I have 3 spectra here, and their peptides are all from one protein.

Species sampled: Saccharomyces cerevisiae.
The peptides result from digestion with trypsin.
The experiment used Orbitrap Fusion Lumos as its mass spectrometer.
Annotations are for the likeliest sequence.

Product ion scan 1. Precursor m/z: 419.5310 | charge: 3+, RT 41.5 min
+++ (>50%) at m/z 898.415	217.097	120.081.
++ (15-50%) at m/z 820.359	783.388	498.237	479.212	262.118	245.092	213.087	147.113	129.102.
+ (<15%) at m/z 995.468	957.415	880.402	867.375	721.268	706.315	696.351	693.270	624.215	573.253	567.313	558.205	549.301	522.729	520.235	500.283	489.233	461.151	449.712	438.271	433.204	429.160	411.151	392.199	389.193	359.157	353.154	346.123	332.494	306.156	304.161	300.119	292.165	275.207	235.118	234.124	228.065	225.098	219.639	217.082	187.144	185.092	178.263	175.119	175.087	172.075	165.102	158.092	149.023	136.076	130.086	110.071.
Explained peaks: 120.081 is imm. F; 898.415 is y(7); 783.388 is y(6); 498.237 is y(8)^2+; 129.102 is y(1)-H2O; 245.092 is b(2)-NH3; 213.087 is internal PD; 262.118 is b(2); 147.113 is y(1); 438.271 is y(3); 185.092 is internal PD-CO; 558.205 is internal PDSEE; 275.207 is y(2); 292.165 is internal YK; 130.086 is y(1)-NH3; 567.313 is y(4); 880.402 is y(7)-H2O; 234.124 is a(2); 300.119 is internal PDS; 489.233 is y(8)-H2O^2+; 346.123 is internal SEE; 461.151 is internal DSEE; 696.351 is y(5); 721.268 is internal PDSEEY; 429.160 is internal PDSE; 332.494 is y(8)^3+; 136.076 is imm. Y; 219.639 is y(3)^2+; 449.712 is y(7)^2+; 392.199 is y(6)^2+; 217.082 is internal SE; 995.468 is y(8); 549.301 is y(4)-H2O
Possible identities:
1. FNPDSEEYKK (near certain, 99%)

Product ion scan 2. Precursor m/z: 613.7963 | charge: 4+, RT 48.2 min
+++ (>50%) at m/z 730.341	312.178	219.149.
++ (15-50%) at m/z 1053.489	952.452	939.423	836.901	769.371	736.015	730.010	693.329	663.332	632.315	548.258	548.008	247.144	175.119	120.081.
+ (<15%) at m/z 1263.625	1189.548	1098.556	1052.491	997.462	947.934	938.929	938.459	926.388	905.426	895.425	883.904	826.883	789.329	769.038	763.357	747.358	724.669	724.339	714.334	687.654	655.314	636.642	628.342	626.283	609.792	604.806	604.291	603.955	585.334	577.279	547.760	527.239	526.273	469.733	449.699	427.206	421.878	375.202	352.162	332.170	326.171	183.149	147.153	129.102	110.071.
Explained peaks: 312.178 is y(2); 219.149 is a(2); 120.081 is imm. F; 632.315 is y(10)^2+; 693.329 is y(18)^3+; 1053.489 is y(8); 663.332 is y(5); 836.901 is y(14)^2+; 769.371 is y(20)^3+ isotope; 736.015 is y(19)^3+; 175.119 is y(1); 247.144 is b(2); 526.273 is y(4); 110.071 is imm. H; 655.314 is y(17)^3+; 938.459 is y(7); 1263.625 is y(10); 604.291 is y(15)^3+ isotope; 1052.491 is b(10); 427.206 is y(3); 769.038 is y(20)^3+; 469.733 is y(7)^2+; 332.170 is y(5)^2+; 603.955 is y(15)^3+; 326.171 is internal PID; 895.425 is b(16)^2+; 763.357 is b(7)-NH3; 352.162 is internal HVD; 1189.548 is b(11); 421.878 is y(10)^3+; 714.334 is b(19)^3+; 905.426 is y(15)^2+; 375.202 is b(3)
Possible identities:
1. FVQNGPHGSQHPIDFQHVDHR (near certain, 99%)

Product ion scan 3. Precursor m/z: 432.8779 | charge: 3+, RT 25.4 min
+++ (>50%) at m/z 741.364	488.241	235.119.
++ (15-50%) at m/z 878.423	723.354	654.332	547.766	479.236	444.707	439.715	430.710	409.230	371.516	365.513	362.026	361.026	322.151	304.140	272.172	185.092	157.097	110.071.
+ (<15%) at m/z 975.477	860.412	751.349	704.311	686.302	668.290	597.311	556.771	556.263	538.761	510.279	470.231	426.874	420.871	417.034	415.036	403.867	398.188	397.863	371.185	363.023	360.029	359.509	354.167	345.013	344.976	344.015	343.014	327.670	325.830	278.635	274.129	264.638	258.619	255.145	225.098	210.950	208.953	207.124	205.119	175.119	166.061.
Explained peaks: 235.119 is internal PH; 741.364 is y(7); 488.241 is y(9)^2+; 439.715 is y(8)^2+; 110.071 is imm. H; 371.516 is y(10)^3+; 272.172 is y(2); 654.332 is y(6); 547.766 is y(10)-H2O^2+; 479.236 is y(9)-H2O^2+; 878.423 is y(8); 304.140 is b(3)-H2O; 430.710 is y(8)-H2O^2+; 322.151 is b(3); 409.230 is y(3); 723.354 is y(7)-H2O; 185.092 is b(2); 157.097 is a(2); 597.311 is y(5); 510.279 is y(4); 975.477 is y(9); 371.185 is y(7)^2+; 207.124 is internal PH-CO; 426.874 is p-H2O^3+; 403.867 is y(11)^3+; 325.830 is y(9)^3+; 205.119 is y(3)^2+; 175.119 is y(1); 556.771 is y(10)^2+; 278.635 is b(5)^2+; 556.263 is b(5); 860.412 is y(8)-H2O; 225.098 is internal HS; 255.145 is y(2)-NH3; 327.670 is y(6)^2+
Possible identities:
1. SPHPHSGSTHPR (near certain, 99%)

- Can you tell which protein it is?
  Iron-regulated transcriptional activator AFT1 (AFT1, P22149).

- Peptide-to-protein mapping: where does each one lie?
  FNPDSEEYKK (245-254), SPHPHSGSTHPR (437-448), FVQNGPHGSQHPIDFQHVDHR (589-609).

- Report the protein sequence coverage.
  They cover 6% of the protein, 43 of its 690 residues.